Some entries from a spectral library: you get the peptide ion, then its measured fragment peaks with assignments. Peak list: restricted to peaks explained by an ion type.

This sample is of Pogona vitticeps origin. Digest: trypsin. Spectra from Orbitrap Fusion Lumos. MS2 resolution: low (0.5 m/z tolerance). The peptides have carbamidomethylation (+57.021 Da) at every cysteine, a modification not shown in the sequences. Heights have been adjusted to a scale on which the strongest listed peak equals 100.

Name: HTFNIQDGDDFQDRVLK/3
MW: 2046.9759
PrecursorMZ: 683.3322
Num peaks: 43
239.1 18 b2
258.4 8 y4^2
260.1 6 y2
453.5 20 y7^2
500.3 18 b4
511.0 17 y8^2
515.5 11 y4
568.4 7 y9^2
585.4 7 a5
595.3 8 b5-H2O
612.5 5 y5-H2O
613.4 24 b5
630.4 14 y5
654.2 6 y11^2
677.6 100 p-H2O^3
718.6 9 y12^2
723.5 7 b6-H2O
741.4 13 b6
758.5 15 y6
775.1 13 y13^2
832.1 18 y14^2
836.6 12 b14-H2O^2
839.5 5 b7-NH3
845.6 18 b14^2
856.4 10 b7
886.2 6 b15-H2O^2
895.1 21 b15^2
905.7 60 y15^2 or y7
942.7 18 b16-H2O^2
951.3 20 b16^2
956.2 41 y16^2
1010.5 7 b9-H2O
1020.6 14 y8
1028.5 10 b9
1125.5 7 b10-H2O
1135.6 7 y9
1143.5 18 b10
1192.6 23 y10
1289.6 14 y11-H2O
1307.6 34 y11
1418.7 9 b12
1435.7 12 y12
1533.7 6 b13
ID confidence: confident, 99%

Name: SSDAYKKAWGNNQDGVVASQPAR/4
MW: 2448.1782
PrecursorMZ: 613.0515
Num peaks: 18
175.3 11 y1
343.4 49 y3
361.3 11 b4
471.4 18 y4
524.3 13 b5
547.8 23 b10^2
558.4 78 y5
559.6 9 y5 13C
629.4 100 y6
678.3 11 y13^2
728.5 69 y7
774.6 12 b14-H2O^2
783.4 21 b14^2
812.2 78 b15^2
852.7 40 b16-H2O^2
861.7 97 b16^2
902.1 9 b17-H2O^2
911.2 29 b17^2
ID confidence: confident, 99%

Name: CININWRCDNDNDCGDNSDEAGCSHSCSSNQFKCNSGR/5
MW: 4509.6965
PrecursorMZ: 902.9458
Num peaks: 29
246.3 98 a2
274.3 26 b2
388.3 42 b3
593.5 33 y5
721.4 30 y6
725.4 20 y19^3
763.5 23 y20^3
766.7 35 y13^2
792.7 31 y21^3
830.5 34 y22^3
835.3 36 y14^2
868.5 41 y7
899.8 18 p-H2O^5
941.4 34 y25^3
958.6 37 y16^2
978.6 29 y8-H2O
987.2 100 y17^2
1022.7 86 y18^2
1087.3 69 y19^2
1144.7 77 y20^2
1188.3 86 y21^2
1245.3 49 y22^2
1284.6 22 y11
1293.8 23 y23-H2O^2 or y33-H2O^3
1302.7 37 y23^2
1337.8 29 y34^3
1444.6 19 y12 or b11-NH3
1461.6 17 b11
1531.6 23 y13
ID confidence: confident, 99%

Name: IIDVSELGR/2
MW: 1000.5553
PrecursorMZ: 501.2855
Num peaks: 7
227.4 12 b2
342.3 12 b3
561.5 33 y5
660.4 24 y6
661.5 10 y6 13C
775.5 100 y7
888.5 21 y8
ID confidence: probable, 95%

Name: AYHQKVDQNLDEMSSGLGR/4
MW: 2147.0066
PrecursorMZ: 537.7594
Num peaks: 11
402.5 53 y4
472.3 27 y5-NH3 or a4
476.4 51 y9^2
489.4 74 y5
576.4 100 y6
599.5 44 b10^2
656.9 65 b11^2
707.5 40 y7
721.6 95 b12^2
727.5 24 b6
957.5 39 y17^2
ID confidence: confident, 99%

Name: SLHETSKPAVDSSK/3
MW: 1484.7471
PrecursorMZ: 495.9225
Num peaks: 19
173.2 23 a2
321.3 20 y3
338.2 16 b3
352.4 95 y7^2
429.4 100 y12^3
467.3 38 b4 or y13^3
476.2 23 b9^2
490.2 39 p-H2O^3
510.5 15 y10^2
535.2 23 y5
568.3 16 b5
575.0 33 y11^2
583.4 25 b11^2
606.4 33 y6
637.4 19 b6-H2O
643.4 62 y12^2
655.3 17 b6
703.4 82 y7
783.5 15 b7
ID confidence: confident, 99%